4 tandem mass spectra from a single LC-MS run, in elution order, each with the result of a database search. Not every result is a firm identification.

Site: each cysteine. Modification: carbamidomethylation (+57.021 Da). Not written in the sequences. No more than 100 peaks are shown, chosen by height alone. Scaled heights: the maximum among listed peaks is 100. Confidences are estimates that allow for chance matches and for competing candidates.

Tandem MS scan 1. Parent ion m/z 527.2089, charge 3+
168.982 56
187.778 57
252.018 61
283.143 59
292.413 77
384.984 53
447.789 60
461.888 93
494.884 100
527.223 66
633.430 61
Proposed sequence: not identified

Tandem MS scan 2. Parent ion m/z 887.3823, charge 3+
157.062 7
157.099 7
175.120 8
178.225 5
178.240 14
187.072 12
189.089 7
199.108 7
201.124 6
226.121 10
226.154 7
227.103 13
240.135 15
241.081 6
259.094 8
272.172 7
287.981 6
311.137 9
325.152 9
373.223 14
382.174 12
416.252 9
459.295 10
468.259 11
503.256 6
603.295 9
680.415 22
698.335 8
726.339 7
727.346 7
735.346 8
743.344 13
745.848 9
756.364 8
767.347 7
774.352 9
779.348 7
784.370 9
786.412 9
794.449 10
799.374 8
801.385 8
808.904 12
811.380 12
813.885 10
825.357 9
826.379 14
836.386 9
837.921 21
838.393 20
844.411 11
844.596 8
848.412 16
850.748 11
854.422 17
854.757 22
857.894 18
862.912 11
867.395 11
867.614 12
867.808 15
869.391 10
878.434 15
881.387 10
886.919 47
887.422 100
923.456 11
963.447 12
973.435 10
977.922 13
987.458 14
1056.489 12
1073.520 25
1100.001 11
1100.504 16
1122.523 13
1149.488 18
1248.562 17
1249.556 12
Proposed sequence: no peptide assigned

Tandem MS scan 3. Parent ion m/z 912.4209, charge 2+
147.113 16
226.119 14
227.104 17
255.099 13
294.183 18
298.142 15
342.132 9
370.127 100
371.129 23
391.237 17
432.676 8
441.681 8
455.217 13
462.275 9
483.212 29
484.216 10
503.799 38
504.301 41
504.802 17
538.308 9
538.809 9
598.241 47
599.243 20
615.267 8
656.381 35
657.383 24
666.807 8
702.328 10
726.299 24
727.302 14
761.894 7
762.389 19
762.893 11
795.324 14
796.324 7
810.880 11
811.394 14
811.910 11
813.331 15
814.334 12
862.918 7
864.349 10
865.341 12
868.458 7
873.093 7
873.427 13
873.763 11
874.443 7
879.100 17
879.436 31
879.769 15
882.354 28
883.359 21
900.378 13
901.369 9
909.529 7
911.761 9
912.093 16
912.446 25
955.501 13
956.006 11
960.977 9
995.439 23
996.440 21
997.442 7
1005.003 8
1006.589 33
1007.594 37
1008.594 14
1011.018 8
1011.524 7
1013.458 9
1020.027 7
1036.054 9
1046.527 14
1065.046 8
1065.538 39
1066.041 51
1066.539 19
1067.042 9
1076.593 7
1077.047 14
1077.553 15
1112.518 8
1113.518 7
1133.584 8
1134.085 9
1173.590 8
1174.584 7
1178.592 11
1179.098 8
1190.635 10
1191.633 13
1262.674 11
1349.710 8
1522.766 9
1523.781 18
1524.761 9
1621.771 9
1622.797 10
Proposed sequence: unknown

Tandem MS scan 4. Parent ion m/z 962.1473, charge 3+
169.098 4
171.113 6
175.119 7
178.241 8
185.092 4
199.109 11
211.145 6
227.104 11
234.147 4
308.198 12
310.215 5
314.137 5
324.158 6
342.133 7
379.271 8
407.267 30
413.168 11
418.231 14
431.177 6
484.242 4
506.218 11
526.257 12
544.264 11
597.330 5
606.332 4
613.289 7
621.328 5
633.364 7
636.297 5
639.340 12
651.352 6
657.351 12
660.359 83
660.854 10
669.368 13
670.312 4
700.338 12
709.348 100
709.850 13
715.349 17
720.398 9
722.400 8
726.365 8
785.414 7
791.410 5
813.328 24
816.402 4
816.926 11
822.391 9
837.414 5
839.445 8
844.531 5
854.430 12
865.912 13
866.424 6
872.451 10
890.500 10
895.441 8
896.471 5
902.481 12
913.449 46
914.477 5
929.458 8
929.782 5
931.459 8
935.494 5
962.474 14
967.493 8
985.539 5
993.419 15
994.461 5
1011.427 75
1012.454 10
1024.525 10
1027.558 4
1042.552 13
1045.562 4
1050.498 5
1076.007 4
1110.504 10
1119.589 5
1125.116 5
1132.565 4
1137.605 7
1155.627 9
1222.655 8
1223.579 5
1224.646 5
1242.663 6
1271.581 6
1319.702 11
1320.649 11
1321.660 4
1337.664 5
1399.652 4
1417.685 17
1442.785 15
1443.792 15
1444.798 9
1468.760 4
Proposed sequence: no peptide assigned

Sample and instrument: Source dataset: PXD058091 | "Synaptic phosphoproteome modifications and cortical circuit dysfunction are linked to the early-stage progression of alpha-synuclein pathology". The sample was prepared from Mus musculus. Experimental condition: strain: C57; material: sensorimotor cortex homogenate; treatment: alpha-synuclein preformed fibrils; time: 3 months post-injection; extract: phosphopeptide enrichment (PolyMAC). The proteins underwent trypsin digestion. Fragmentation: HCD; instrument: Orbitrap Fusion Lumos.